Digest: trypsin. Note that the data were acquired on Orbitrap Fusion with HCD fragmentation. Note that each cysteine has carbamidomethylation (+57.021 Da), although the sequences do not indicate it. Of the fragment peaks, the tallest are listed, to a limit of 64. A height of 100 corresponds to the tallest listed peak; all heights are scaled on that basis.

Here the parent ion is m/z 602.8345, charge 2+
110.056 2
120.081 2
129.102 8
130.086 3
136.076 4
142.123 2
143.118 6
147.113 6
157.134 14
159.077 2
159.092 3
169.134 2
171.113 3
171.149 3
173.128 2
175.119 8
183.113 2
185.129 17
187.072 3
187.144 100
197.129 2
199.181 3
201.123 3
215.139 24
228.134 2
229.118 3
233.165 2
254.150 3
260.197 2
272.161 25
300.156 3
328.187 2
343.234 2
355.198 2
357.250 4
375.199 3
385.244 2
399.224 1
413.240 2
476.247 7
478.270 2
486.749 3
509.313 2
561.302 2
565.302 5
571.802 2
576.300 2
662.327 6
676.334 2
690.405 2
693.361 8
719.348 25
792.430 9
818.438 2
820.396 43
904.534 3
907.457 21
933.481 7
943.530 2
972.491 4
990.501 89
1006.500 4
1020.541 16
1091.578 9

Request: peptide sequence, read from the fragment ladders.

The 2+ precursor at m/z 602.8345 corresponds to a neutral mass of 1203.654 Da.

y ladder from the C-terminus, baseline water + proton = 19.018:
y1 147.113: +128.095 = K
y2 260.197: +113.084 = L/I
y4 478.270: +218.073 = a gap that fits A + M(+15.99), or M + S (order open)
y5 565.302: +87.032 = S
y6 693.361: +128.059 = Q
y7 792.430: +99.069 = V
y8 907.457: +115.027 = D
y9 1020.541: +113.084 = L/I
y10 1091.578: +71.037 = A
From the last y ion up to MH+: 113.08 = L/I

b ladder from the N-terminus, baseline proton = 1.007:
b2 185.129: +184.122 = a gap that fits A + L/I (order open)
b4 413.240: +228.111 = a gap that fits D + L/I, or E + V, or M + P (order open)

Sequence with mass gaps: LALDVQS<218.073>LK. I and L are not distinguished.

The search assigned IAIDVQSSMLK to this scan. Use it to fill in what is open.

218.073: SM, 218.073 by calculation
Total: 1203.653 Da calculated, 1203.654 Da from the precursor.

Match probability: 99%
Fragment annotation:
ion	m/z
y8	907.457
b2	185.129
y9	1020.541
a2	157.134
y7	792.430
y10	1091.578
y1-H2O	129.102
y6	693.361
y1	147.113
y5	565.302
y1-NH3	130.086
internal AID	300.156
y4	478.270
b4	413.240
y2	260.197
y6-NH3	676.334
internal IDV	328.187
internal AIDV	399.224
Apparently also in the isolation window: TIGLTGWTAER (2+), giving y1 175.119, b2 215.139, b3 272.161, y3 375.199, b4 385.244, y4 476.247, y5 662.327, y6 719.348, y7 820.396, y8 933.481, y9 990.501